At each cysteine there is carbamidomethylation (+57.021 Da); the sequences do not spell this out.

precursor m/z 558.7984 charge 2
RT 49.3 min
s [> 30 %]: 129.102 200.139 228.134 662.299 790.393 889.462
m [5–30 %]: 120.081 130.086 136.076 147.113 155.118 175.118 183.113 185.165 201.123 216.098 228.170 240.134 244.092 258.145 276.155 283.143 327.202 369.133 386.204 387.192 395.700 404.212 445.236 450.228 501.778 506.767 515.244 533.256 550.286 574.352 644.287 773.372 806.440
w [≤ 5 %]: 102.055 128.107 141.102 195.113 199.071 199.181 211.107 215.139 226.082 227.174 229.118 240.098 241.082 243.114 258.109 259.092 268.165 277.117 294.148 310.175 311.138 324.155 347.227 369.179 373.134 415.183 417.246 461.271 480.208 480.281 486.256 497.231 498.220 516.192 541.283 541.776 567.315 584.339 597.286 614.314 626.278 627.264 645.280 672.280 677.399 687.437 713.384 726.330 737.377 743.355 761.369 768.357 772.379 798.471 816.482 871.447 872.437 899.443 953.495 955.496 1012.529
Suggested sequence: NLVKEEQEK, probability 0.99
Modifications: none
Monoisotopic mass: 1115.5823 Da
Share of listed intensity explained: 65%
Precursor neutral mass: 1115.582 Da
Stretches of unproven order: none
Fragment assignments: a2 200.14, y6 790.39, b2 228.13, y7 889.46, y5 662.30, y1-H2O 129.10, y1 147.11, b3 327.20, y5-H2O 644.29, y4 533.26, y1-NH3 130.09, y2-H2O 258.15, y4-H2O 515.24, y7^2 445.24, y3 404.21, y6^2 395.70, y3-H2O 386.20, y8^2 501.78, precursor-NH3^2 550.29, y2 276.16, y6-NH3 773.37, VK internal 228.17, b2-NH3 211.11, y6-H2O 772.38, EQ internal 258.11, EE-H2O internal 241.08, b3-NH3 310.18, y7-NH3 872.44, b6 713.38, y7-H2O 871.45, b5 584.34, EQ-H2O internal 240.10, immonium E 102.06, b5-NH3 567.32, VKEE internal 486.26, EE internal 259.09, EEQE internal 516.19

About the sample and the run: Recorded for this sample: run type: standard. The technique used to fragment the peptides was HCD. Material: synthetic peptides.